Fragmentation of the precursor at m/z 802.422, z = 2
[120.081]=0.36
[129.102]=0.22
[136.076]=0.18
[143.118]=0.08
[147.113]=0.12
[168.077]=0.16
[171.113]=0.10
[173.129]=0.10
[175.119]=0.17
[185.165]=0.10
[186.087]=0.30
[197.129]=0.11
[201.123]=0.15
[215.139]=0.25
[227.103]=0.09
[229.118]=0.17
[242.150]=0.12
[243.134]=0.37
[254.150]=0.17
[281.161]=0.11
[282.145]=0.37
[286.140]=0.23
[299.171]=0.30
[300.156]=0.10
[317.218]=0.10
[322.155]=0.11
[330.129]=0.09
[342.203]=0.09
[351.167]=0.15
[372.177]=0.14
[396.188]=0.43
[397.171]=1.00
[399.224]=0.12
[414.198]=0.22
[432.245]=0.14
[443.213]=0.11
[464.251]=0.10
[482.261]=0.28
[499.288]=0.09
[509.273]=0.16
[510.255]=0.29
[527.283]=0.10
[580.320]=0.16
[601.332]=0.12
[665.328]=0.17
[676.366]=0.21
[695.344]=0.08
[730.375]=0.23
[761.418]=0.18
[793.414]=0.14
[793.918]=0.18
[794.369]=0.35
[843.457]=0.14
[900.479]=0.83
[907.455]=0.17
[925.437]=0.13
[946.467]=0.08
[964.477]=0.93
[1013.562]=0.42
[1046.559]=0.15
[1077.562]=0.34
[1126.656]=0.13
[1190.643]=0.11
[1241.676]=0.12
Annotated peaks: int GL-CO at 143.118, b2-H2O at 168.077, int GL at 171.113, b2 at 186.087, int TL-H2O at 197.129, int LD-CO at 201.123, int TL at 215.139, int LD at 229.118, int IE at 243.134, b3-H2O at 281.161, b3-NH3 at 282.145, int GLD at 286.140, b3 at 299.171, int GIE at 300.156, y2 at 322.155, int LDL at 342.203, b4-H2O at 396.188, b4-NH3 at 397.171, int GLDL at 399.224, b4 at 414.198, a5 at 499.288, b5-H2O at 509.273, b5-NH3 at 510.255, b5 at 527.283, y5-CH4SO at 601.332, y5 at 665.328, y6-CH4SO at 730.375, parent-H2O^2 at 793.414, parent-H2O^2 M+1 at 793.918, y6 at 794.369, y7-CH4SO at 843.457, y8-CH4SO at 900.479, y7 at 907.455, y8-H2O at 946.467, y8 at 964.477, y9-CH4SO at 1013.562, y9 at 1077.562, y10 at 1190.643, y11-CH4SO at 1241.676
Peptide call: QGLDLLGIETLERM[Oxidation]
Confidence in the match: 99%
Alternative assignments: -
Mods: oxidation on M14
Theoretical neutral mass: 1602.8287 Da
Explained intensity: 72%
Bonds covered: 9 of 13
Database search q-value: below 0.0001
Protein match: Arginine--tRNA ligase (argS, B6EI57)
Location: 564-577
Measured neutral mass: 1602.829 Da
Order not fixed by the main ion series: Q1-G2, T10-E12, R13-M14

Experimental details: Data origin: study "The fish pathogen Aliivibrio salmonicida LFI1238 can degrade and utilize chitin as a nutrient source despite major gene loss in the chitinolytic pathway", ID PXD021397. The biological material was derived from Aliivibrio salmonicida LFI1238. Sample conditions: strain: LFI1238; medium: minimal medium with 1% beta-chitin as sole carbon source; time: mid-exponential phase. For digestion, trypsin was used. Instrument = Q Exactive; fragmentation = HCD.